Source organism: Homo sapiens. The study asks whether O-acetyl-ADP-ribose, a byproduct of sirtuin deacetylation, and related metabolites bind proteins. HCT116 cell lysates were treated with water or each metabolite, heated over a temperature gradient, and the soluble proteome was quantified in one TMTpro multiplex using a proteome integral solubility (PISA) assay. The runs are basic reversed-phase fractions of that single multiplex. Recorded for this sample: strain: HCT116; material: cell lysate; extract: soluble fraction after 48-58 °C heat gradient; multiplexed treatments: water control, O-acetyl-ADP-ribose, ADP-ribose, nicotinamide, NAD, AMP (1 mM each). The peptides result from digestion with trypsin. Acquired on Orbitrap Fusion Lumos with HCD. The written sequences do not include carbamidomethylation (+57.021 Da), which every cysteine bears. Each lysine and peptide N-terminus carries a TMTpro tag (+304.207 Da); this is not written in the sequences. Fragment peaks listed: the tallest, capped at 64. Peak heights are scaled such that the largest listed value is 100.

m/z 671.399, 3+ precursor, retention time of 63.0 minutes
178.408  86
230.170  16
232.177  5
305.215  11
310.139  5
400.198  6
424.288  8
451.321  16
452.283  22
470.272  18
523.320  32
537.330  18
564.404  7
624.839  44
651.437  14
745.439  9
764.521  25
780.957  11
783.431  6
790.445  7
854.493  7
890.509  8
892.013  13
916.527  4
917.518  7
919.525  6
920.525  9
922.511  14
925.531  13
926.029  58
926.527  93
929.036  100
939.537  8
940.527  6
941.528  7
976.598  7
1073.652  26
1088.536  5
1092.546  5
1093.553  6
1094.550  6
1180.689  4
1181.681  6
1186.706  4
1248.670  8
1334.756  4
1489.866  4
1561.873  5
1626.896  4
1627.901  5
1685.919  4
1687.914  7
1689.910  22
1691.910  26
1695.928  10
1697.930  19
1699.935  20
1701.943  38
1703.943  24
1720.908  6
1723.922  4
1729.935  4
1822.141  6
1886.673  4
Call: FAPYRPPDISLK (almost certain, 99%)
Modifications: only the fixed ones
Molecular formula: C83[13C]14H152N18[15N]4O23
Bonds covered: 9 of 11
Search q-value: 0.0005
Order not shown by the fragments: P3-Y4, P7-D8
Fragment ions:
cleaved tag: 305.215
internal-PPD: 310.139
a1: 424.288
y1: 451.321
b1: 452.283
b5^2: 470.272
b2: 523.320
y7^2: 537.330
y2: 564.404
b8^2: 624.839
y3: 651.437
y10^2: 745.439
y4: 764.521
y11^2: 780.957
b4: 783.431
b5-17: 922.511
b5: 939.537
y6: 976.598
y7: 1073.652
b8: 1248.670
y10: 1489.866
b11: 1561.873